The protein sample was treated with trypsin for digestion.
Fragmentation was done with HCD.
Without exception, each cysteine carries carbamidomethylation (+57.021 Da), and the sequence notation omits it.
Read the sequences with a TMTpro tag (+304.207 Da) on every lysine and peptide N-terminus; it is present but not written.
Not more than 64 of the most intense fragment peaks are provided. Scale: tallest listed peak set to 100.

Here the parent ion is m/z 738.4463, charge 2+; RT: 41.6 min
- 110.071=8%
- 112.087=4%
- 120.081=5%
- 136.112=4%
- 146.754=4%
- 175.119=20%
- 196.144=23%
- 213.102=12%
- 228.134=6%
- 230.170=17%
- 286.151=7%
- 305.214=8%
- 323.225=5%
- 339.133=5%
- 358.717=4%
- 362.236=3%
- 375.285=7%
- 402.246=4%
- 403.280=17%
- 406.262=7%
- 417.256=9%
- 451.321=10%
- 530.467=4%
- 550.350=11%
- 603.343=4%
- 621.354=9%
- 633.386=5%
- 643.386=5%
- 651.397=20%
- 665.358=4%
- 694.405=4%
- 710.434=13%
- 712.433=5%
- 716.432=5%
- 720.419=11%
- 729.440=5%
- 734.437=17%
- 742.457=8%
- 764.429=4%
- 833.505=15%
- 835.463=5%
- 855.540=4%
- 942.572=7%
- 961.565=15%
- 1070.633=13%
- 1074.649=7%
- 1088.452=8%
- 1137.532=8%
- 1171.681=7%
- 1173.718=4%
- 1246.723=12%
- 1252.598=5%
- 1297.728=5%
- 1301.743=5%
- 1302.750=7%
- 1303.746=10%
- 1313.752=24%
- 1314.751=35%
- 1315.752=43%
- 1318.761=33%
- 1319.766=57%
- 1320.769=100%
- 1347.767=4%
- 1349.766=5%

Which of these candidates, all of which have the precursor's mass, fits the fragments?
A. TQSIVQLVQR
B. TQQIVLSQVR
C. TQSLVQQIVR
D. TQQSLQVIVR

Pick A, TQSIVQLVQR.

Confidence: 0.99
Peak assignments: 112.087 (imm R-NH3), 175.119 (y(1)), 286.151 (y(2)-NH3), 305.214 (tag ion), 402.246 (y(3)), 406.262 (b(1)), 603.343 (b(3)-H2O), 621.354 (b(3)), 643.386 (y(5)), 716.432 (b(4)-H2O), 729.440 (p-H2O 2+), 734.437 (b(4)), 742.457 (y(6)), 833.505 (b(5)), 855.540 (y(7)), 942.572 (y(8)), 961.565 (b(6)), 1070.633 (y(9)), 1074.649 (b(7)), 1173.718 (b(8))